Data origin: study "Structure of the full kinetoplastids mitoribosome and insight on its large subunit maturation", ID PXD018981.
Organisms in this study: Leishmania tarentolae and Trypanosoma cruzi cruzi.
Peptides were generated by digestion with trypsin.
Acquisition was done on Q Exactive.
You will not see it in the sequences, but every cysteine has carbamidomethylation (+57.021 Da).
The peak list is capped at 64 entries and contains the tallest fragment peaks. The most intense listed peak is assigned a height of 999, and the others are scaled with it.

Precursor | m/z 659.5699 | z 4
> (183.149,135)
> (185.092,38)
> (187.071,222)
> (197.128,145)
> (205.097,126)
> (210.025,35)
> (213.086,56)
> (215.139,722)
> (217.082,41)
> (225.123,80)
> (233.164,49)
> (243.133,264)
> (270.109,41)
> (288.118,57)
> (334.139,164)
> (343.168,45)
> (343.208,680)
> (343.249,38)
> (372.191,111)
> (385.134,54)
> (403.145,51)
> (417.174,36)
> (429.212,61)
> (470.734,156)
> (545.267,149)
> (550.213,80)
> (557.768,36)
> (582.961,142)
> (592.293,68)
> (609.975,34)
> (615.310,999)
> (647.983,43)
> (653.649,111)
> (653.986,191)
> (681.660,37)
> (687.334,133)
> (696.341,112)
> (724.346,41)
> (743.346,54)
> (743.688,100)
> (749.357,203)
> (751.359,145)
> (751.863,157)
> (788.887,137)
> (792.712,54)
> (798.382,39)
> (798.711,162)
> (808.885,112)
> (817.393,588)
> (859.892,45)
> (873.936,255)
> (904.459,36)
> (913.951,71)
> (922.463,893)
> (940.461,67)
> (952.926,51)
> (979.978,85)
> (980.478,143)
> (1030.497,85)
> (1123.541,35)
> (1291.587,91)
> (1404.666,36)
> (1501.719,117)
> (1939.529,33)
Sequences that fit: {"ELFGETDPLGGQAHKDYYRDPAR": "99%"}
Modified residues: none; Molecular formula: C116H171N33O38; Calculated mass: 2634.2463 Da; Precursor error: +1.6 ppm; Measured neutral mass: 2634.250 Da
Fragment assignments: y3+ (343.208) | y7+ (940.461) | y7++ (470.734) | y9++ (592.293) | y11++ (696.341) | y13++ (788.887) | y14++ (817.393) | y14+++ (545.267) | y15++ (873.936) | y15+++ (582.961) | y16++ (922.463) | y16+++ (615.310) | y17++ (979.978) | y17+++ (653.649) | y18++ (1030.497) | y18+++ (687.334) | y20++ (1123.541) | y20+++ (749.357) | y21+++ (798.382) | b2+ (243.133) | y12-H2O+ (1501.719) | y12-H2O++ (751.359) | y12-NH3++ (751.863) | y14-NH3++ (808.885) | y16-NH3++ (913.951) | b2-H2O+ (225.123) | b3-H2O+ (372.191) | b4-H2O+ (429.212) | a2+ (215.139) | internal DP-CO (185.092) | internal GE (187.071) | internal FG (205.097) | internal DP (213.086) | internal TD (217.082) | internal GET-H2O (270.109) | internal GET (288.118) | internal FGE (334.139) | internal GETD (403.145) | y17+++ M+1 (653.986) | y17++ M+1 (980.478)